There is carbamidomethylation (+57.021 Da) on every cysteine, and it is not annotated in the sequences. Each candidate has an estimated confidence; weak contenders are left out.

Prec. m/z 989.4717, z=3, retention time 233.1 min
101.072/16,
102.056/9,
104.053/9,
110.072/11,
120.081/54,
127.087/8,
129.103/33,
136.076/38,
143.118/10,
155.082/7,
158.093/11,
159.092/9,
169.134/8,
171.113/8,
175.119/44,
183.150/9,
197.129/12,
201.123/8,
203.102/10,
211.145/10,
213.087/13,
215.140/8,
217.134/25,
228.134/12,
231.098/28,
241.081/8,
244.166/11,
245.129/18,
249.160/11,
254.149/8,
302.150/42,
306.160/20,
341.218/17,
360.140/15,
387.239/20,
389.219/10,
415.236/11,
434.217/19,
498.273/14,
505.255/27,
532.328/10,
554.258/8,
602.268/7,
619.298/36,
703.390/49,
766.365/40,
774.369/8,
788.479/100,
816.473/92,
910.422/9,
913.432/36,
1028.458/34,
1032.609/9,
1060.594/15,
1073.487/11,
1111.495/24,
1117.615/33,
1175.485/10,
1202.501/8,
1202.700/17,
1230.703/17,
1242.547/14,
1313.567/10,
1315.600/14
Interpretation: RLYVGNIPFGITEEAMM(+15.99)DFFNAQMR
How sure: more likely than not
Alternatives: RLYVGNIPFGITEEAM(+15.99)MDFFNAQMR - less likely
The doubt is over which residue is modified.
Neutral mass: 2965.393 Da
Matched peaks under the best match:
101.072/16 [Q immonium],
102.056/9 [E immonium],
104.053/9 [M immonium],
110.072/11 [unknown],
120.081/54 [F immonium],
127.087/8 [b2-NH3++],
129.103/33 [unknown],
136.076/38 [Y immonium],
143.118/10 [internal GI-CO],
155.082/7 [unknown],
158.093/11 [y1-NH3+],
159.092/9 [unknown],
169.134/8 [unknown],
171.113/8 [internal GI],
175.119/44 [y1+],
183.150/9 [internal IP-CO],
197.129/12 [internal IT-H2O],
201.123/8 [unknown],
203.102/10 [internal TE-CO],
211.145/10 [internal IP],
213.087/13 [internal TE-H2O],
215.140/8 [internal IT],
217.134/25 [b3++],
228.134/12 [internal NI],
231.098/28 [internal TE],
241.081/8 [unknown],
244.166/11 [unknown],
245.129/18 [internal PF],
249.160/11 [unknown],
254.149/8 [unknown],
302.150/42 [internal PFG],
306.160/20 [y2+],
341.218/17 [unknown],
360.140/15 [internal TEE],
387.239/20 [unknown],
389.219/10 [unknown],
415.236/11 [internal IPFG],
434.217/19 [y3+],
498.273/14 [unknown],
505.255/27 [y4+],
532.328/10 [b4+],
554.258/8 [unknown],
602.268/7 [y5-NH3+],
619.298/36 [y5+],
703.390/49 [b6+],
766.365/40 [y6+],
774.369/8 [unknown],
788.479/100 [a7+],
816.473/92 [b7+],
910.422/9 [unknown],
913.432/36 [y7+],
1028.458/34 [y8+],
1032.609/9 [unknown],
1060.594/15 [b9+],
1073.487/11 [unknown],
1111.495/24 [y9-CH4SO+],
1117.615/33 [b10+],
1175.485/10 [y9+],
1202.501/8 [unknown],
1202.700/17 [a11+],
1230.703/17 [b11+],
1242.547/14 [y10-CH4SO+],
1313.567/10 [unknown],
1315.600/14 [unknown]

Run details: Derived from Homo sapiens. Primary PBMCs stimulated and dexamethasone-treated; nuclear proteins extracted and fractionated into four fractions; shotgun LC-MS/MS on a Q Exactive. Conditions of this sample: material: peripheral blood mononuclear cells; treatment: inflammatory stimulation plus dexamethasone; extract: nuclear proteins; method: Q Exactive LC-MS/MS. Proteolysis was carried out with trypsin. Fragmentation was carried out by HCD.